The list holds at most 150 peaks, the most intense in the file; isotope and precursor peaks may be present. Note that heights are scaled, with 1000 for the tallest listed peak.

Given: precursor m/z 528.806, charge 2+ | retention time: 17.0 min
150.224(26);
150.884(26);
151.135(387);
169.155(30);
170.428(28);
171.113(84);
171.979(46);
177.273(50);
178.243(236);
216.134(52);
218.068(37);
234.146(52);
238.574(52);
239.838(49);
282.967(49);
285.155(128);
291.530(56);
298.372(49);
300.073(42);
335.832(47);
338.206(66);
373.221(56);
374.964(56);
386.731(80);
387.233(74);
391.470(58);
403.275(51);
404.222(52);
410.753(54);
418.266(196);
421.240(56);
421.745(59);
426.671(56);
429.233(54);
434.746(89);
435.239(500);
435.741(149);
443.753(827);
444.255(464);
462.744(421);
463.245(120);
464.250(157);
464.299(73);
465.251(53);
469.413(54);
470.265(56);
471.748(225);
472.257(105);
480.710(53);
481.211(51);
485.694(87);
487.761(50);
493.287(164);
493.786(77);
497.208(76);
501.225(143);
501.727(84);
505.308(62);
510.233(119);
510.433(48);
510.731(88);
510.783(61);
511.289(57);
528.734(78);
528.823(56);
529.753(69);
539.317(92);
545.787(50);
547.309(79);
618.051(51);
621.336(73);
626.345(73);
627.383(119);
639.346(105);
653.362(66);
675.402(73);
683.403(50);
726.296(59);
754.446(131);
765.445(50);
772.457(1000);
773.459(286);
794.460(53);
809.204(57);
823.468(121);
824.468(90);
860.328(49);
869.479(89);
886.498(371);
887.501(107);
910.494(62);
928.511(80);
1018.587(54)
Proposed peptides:
#1 AVNPKEIASK: 99%
Elemental formula: C46H81N13O15
Theoretical neutral mass: 1055.5975 Da
Species: Homo sapiens
Observed mass: 1055.597 Da
Order not fixed by the main ion series: I7-A8
Explained peaks: {"234.146": "y2", "418.266": "y4", "547.309": "y5", "675.402": "y6", "338.206": "y6²⁺", "772.457": "y7", "386.731": "y7²⁺", "886.498": "y8", "443.753": "y8²⁺", "493.287": "y9²⁺", "171.113": "b2", "285.155": "b3", "639.346": "b6", "823.468": "b8", "910.494": "b9", "216.134": "y2-H2O", "754.446": "y7-H2O", "869.479": "y8-NH3", "434.746": "y8-H2O²⁺", "435.239": "y8-NH3²⁺", "621.336": "b6-H2O", "539.317": "internal PKEIA", "387.233": "y7²⁺+i", "435.741": "y8-NH3²⁺+i", "444.255": "y8²⁺+i", "493.786": "y9²⁺+i", "773.459": "y7+i", "824.468": "b8+i", "887.501": "y8+i"}

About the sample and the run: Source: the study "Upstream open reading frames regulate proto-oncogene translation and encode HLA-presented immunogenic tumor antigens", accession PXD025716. The sample material stems from Homo sapiens. The sample: material: CD34-enriched hematopoietic progenitor cells from mobilized blood; clinical group: benign (no hematological malignancy); extract: HLA class I peptides (W6/32 immunoaffinity); method: nano-LC-MS/MS, Orbitrap Fusion Lumos, CID, positive. Which protease was used? None; the peptides were measured undigested. How were the ions fragmented? By CID.